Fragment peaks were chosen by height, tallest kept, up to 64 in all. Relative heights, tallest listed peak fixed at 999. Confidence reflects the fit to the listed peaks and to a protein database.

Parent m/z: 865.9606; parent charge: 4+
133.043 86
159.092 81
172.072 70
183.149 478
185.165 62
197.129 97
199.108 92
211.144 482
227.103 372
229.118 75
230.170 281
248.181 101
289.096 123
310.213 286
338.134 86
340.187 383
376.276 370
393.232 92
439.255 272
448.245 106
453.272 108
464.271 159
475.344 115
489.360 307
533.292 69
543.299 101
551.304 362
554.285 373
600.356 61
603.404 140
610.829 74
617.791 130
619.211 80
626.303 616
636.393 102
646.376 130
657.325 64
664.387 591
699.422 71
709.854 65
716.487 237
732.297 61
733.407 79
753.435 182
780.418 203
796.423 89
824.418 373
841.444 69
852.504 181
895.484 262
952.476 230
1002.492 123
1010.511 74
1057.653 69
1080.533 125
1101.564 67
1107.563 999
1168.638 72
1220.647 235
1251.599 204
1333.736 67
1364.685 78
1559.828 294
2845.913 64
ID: [+229.1629]-YASIC[+57.0215]QQNGIVPIVEPEILPDGDHD[-18.0106]LK[+229.1629] [tentative, 45%]; [+229.1629]-YASIC[+57.0215]QQNGIVPIVEPEILPDGD[-18.0106]HDLK[+229.1629] [tentative, 45%]
The peaks do not settle the modification site.
Fragment ions for the first candidate:
y1 376.276
y2 489.360
y6 895.484
y6^2+ 448.245
y7 1010.511
y8 1107.563
y8^2+ 554.285
y9 1220.647
y9^2+ 610.829
y10 1333.736
y12 1559.828
y12^2+ 780.418
b1 393.232
b2 464.271
b3 551.304
b4 664.387
b5 824.418
b6 952.476
b7 1080.533
b9 1251.599
b10 1364.685
b3-18 533.292
b4-18 646.376
a4 636.393
a5 796.423
int NG 172.072
int PI-28 183.149
int VP 197.129
int EP-28 199.108
int PI 211.144
int EP 227.103
int VE 229.118
int C[+57.0215]Q 289.096
int IVP 310.213
int PEI 340.187
int PIVE 439.255
int PEIL 453.272
int PDGDHD[-18.0106] 619.211
imm C(cam) 133.043
cleaved tag 230.170

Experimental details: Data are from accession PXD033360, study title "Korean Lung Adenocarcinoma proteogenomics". Species of origin: Homo sapiens. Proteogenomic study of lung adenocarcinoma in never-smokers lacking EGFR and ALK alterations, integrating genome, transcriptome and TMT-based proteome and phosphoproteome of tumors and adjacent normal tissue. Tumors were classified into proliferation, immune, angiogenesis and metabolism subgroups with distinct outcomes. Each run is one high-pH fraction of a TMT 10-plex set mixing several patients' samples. Conditions of this sample: material: lung tissue; clinical group: never-smoker lung adenocarcinoma without EGFR or ALK alteration; extract: tryptic peptides, high-pH reversed-phase fraction, global proteome; fraction: 9. The enzyme used for digestion was trypsin. The fragmentation method was HCD, and the measurements were made on Q Exactive.